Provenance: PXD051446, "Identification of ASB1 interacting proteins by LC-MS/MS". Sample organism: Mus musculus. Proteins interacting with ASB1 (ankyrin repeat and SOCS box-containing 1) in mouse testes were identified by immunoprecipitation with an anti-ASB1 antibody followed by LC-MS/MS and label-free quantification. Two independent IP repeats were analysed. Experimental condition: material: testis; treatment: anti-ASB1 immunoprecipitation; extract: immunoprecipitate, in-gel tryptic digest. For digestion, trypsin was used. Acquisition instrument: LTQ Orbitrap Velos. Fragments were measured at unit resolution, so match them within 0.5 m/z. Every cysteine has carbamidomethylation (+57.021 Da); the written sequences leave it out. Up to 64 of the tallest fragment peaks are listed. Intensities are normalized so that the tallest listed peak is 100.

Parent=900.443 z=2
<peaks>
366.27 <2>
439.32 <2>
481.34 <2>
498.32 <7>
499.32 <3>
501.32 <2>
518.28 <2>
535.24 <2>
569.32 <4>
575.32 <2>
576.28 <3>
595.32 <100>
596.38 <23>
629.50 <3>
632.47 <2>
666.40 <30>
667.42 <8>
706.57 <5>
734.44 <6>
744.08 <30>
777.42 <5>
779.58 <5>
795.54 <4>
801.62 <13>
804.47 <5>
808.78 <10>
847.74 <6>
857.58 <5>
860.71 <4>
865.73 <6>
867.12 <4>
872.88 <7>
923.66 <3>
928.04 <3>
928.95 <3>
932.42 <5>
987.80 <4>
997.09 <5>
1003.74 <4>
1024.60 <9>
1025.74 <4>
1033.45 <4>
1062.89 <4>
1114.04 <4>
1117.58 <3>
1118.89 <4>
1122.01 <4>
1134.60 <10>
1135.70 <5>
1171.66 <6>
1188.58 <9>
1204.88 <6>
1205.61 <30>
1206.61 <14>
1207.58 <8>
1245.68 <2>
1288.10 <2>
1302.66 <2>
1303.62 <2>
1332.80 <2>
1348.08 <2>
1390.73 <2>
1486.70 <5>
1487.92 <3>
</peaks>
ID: AIEPSMFMNIAPPPER
Match confidence: 0.99
Not ruled out: none close
Formula: C80H126N20O23S2
Matched intensity: 63%
Cleavages seen: 7 of 15
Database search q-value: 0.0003
Protein match: Cation channel sperm-associated targeting subunit tau (C2cd6, A0A5F8MPU3)
Residues: 303-318
Species: Mus musculus
Labelled peaks: 595.32 -> y5 | 1205.61 -> b11 | 666.40 -> y6 | 744.08 -> y13²⁺ | 596.38 -> y5 isotope | 1206.61 -> b11 isotope | 1134.60 -> b10 | 808.78 -> y14²⁺ | 1024.60 -> y9 | 1188.58 -> b11-NH3 | 667.42 -> y6 isotope | 1171.66 -> y10 | 1135.70 -> b10 isotope | 779.58 -> y7 | 1486.70 -> y13 | 1025.74 -> y9 isotope | 1117.58 -> b10-NH3 | 629.50 -> b6